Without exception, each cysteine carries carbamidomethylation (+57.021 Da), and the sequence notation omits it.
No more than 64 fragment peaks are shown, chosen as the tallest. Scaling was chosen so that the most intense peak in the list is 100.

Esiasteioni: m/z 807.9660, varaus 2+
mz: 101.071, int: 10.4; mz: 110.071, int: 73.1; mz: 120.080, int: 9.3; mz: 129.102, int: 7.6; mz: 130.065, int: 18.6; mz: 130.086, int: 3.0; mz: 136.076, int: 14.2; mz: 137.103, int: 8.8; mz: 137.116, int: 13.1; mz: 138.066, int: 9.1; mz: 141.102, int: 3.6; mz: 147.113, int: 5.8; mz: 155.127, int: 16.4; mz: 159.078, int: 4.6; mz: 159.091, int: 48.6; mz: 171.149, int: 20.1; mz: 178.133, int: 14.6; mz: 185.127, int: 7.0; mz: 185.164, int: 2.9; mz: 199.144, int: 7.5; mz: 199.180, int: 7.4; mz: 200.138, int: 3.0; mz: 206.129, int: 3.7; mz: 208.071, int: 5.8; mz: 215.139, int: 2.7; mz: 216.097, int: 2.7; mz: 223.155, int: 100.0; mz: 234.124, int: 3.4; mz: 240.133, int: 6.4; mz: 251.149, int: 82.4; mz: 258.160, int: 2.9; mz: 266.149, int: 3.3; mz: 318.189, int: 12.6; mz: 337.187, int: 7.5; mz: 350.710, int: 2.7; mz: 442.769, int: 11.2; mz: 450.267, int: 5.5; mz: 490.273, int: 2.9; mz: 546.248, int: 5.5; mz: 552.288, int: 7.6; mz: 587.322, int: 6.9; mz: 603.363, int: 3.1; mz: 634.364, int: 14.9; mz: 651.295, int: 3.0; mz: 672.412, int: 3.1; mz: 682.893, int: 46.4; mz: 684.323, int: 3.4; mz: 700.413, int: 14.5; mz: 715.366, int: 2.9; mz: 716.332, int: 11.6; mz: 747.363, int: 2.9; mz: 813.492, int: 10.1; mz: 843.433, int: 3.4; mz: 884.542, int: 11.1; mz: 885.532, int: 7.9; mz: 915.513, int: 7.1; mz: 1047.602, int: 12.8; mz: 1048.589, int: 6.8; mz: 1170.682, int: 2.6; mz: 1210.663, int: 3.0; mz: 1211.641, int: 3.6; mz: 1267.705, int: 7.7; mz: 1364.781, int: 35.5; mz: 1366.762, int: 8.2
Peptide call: HLPPAALHLIAYYK(+8)
Assignment confidence: confident
Calculated mass: 1613.9173 Da; Error: +0.1 ppm; Intensity explained: 60%; Backbone bonds with an ion: 8 of 13; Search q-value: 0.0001; Organism: Homo sapiens
Assignments: 155.127 (y1+ +K(+8)), 318.189 (y2+ +Y), 552.288 (y4+ +AY), 915.513 (y7+ +HLI), 1170.682 (y10+ +AAL), 634.364 (y11++ +P), 1364.781 (y12+ +P), 682.893 (y12++), 251.149 (b2+ +HL), 587.322 (b6+), 700.413 (b7+ +L), 350.710 (b7++), 137.116 (y1-H2O+), 223.155 (a2+), 185.127 (int AL), 240.133 (int PAA), 266.149 (int PPA), 337.187 (int PPAA), 450.267 (int PPAAL), 490.273 (int PAALH), 603.363 (int PAALHL), 110.071 (imm. H), 136.076 (imm. Y)

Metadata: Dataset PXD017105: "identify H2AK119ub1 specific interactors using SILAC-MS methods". Taxon: Homo sapiens. The sample: strain: HEK293T; material: nuclear extract pull-down; extract: mononucleosome pull-down, in-gel digest; bait: H2AK119ub1 mononucleosome and unmodified H2A mononucleosome mixed. Proteins were subjected to digestion with trypsin. Fragmentation was carried out by HCD, with Q Exactive as the instrument.